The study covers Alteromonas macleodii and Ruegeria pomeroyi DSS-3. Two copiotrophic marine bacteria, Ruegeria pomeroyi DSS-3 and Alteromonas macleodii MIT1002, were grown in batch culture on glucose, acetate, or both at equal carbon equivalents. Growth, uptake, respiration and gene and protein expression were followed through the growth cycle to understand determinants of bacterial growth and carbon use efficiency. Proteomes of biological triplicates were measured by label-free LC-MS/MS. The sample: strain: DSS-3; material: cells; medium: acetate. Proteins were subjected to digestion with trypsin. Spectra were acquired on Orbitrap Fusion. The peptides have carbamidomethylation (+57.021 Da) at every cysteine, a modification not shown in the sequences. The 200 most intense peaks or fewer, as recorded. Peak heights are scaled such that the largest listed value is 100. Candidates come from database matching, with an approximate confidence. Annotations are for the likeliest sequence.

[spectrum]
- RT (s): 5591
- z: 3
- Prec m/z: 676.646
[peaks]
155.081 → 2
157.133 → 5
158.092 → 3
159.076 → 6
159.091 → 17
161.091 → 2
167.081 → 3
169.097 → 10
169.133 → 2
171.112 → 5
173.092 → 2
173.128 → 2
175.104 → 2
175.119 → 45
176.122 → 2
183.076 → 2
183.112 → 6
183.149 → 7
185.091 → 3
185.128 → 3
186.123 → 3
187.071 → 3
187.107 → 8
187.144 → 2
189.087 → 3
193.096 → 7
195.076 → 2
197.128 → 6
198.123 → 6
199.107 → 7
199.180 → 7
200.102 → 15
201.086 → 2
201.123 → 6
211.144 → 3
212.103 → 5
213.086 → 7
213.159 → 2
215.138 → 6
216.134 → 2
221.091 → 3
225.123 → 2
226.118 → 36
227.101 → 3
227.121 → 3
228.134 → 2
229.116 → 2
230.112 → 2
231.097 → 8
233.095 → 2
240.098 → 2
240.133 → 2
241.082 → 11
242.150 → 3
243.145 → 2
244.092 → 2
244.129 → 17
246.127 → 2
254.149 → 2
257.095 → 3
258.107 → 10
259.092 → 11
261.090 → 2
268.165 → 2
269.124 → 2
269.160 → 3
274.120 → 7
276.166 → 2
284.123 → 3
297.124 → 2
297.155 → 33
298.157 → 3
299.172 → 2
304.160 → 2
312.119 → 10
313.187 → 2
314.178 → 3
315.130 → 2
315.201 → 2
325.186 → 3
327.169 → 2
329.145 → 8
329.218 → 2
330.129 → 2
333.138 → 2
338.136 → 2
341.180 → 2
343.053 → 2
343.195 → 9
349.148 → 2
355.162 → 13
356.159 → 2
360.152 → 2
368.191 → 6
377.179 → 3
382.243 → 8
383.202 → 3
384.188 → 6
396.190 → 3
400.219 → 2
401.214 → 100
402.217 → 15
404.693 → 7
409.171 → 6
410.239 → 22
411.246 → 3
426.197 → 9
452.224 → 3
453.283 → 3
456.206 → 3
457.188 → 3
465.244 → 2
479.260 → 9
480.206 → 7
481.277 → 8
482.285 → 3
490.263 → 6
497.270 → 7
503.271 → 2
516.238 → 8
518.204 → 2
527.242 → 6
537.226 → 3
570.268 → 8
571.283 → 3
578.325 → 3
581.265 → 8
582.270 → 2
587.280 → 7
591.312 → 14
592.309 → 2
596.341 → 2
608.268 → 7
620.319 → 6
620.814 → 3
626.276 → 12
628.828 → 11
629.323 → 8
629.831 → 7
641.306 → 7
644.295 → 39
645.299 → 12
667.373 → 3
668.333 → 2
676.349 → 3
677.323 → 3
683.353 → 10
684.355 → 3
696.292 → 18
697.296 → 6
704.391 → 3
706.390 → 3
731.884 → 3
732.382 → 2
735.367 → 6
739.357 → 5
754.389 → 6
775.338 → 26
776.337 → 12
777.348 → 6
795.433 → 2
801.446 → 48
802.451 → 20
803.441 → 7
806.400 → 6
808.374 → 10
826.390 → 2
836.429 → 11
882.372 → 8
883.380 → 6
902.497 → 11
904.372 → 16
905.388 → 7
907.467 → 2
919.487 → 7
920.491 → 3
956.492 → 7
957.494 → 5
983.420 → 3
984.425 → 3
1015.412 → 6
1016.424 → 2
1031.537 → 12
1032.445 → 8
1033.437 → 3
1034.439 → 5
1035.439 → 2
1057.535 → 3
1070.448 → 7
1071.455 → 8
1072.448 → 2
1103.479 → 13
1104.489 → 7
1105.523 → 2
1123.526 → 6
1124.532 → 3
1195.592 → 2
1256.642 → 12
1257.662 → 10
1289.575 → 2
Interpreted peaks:
175.12	y1+
304.16	y2+
401.21	y3+
516.24	y4+
587.28	y5+
644.30	y6+
775.34	y7+
904.37	y8+
1032.45	y9+
1103.48	y10+
1289.58	y12+
259.09	b2+
330.13	b3+
626.28	b7+
739.36	b8+
826.39	b9+
158.09	y1-NH3+
383.20	y3-H2O+
384.19	y3-NH3+
1015.41	y9-NH3+
241.08	b2-H2O+
312.12	b3-H2O+
409.17	b4-H2O+
480.21	b5-H2O+
537.23	b6-H2O+
608.27	b7-H2O+
808.37	b9-H2O+
907.47	b10-H2O+
231.10	a2+
200.10	internal AGA
226.12	internal PAG
240.13	internal APA
242.15	internal GAL
244.09	internal GAD
284.12	internal ADP
297.16	internal APAG
299.17	internal VAQ
313.19	internal AGAL
329.15	internal AQE
410.24	internal PAGAL
497.27	internal PAGALS
176.12	y1+ iso1
227.12	internal PAG iso1
298.16	internal APAG iso1
402.22	y3+ iso1
411.25	internal PAGAL iso1
645.30	y6+ iso1
776.34	y7+ iso1
1104.49	y10+ iso1
Leading candidate: EEAPAGALSVAQEMGADPER (firm, 99%)
Mods: none; Theoretical neutral mass: 2026.9266 Da; Matched intensity: 43%; Cleavages seen: 15 of 19; Protein: Aminotransferase, classes I and II (SPO3417, Q5LMZ5); Residues: 215-234; Taxon: Ruegeria pomeroyi; Stretches of unproven order: P4-A7